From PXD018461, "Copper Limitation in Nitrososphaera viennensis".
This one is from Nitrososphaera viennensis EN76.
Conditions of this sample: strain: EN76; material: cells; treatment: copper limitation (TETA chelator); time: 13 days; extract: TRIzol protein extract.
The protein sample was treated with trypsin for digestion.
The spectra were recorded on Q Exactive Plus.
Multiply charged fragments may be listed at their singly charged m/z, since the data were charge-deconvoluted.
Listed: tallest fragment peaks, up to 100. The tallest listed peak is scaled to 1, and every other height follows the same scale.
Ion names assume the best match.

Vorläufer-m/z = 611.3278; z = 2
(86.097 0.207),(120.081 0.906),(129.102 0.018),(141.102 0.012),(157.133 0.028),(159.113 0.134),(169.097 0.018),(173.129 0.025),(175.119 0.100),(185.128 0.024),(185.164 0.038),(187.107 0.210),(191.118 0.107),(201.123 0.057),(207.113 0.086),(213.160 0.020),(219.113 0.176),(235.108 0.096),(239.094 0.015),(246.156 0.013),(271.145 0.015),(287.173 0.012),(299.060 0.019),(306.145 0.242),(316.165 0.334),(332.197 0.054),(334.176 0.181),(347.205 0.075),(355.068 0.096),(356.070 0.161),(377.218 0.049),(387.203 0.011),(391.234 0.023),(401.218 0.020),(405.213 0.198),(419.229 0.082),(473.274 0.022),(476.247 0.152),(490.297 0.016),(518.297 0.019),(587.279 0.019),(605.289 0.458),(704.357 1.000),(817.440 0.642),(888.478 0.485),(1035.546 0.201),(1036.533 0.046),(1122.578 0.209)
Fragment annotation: 175.119 is y1 | 246.156 is y2 | 347.205 is y3 | 476.247 is y4 | 605.289 is y5 | 704.357 is y6 | 817.440 is y7 | 888.478 is y8 | 1035.546 is y9 | 1122.578 is y10 | 187.107 is b2 | 334.176 is b3 | 405.213 is b4 | 518.297 is b5 | 587.279 is y5-H2O | 169.097 is b2-H2O | 316.165 is b3-H2O | 387.203 is b4-H2O | 159.113 is a2 | 377.218 is a4 | 157.133 is int AI-CO | 185.128 is int AI | 185.164 is int IV-CO | 191.118 is int FA-CO | 207.113 is int SF-CO | 213.160 is int IV | 219.113 is int FA | 235.108 is int SF | 306.145 is int SFA | 332.197 is int FAI | 419.229 is int SFAI | 86.097 is L/I immonium | 120.081 is F immonium
First choice: VSFAIVEETAR
P(correct): 99%
Not ruled out: none
Calculated monoisotopic mass: 1220.6401 Da | Intensity explained: 92% | Bonds covered: 10 of 10 | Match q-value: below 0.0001 | Source protein: Pyridoxal 5'-phosphate synthase subunit PdxS (pdxS, A0A060HUX4) | Position in protein: 220-230 | Organism: Nitrososphaera viennensis